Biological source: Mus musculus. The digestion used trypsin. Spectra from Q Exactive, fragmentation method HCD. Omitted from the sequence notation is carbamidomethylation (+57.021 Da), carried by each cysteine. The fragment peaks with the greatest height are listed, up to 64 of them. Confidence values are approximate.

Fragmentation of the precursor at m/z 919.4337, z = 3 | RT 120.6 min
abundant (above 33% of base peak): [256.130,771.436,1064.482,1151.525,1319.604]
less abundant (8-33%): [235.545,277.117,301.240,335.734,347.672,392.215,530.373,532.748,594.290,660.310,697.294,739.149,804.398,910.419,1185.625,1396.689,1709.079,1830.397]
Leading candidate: QAVTFSNWNFLEPASPGGCVAMSTGK
Confidence: toss-up
Peak assignments:
256.130	int PAS
392.215	y4
532.748	y11^2
594.290	y6
660.310	y14^2
910.419	y9
1064.482	y11
1151.525	y12
1319.604	y14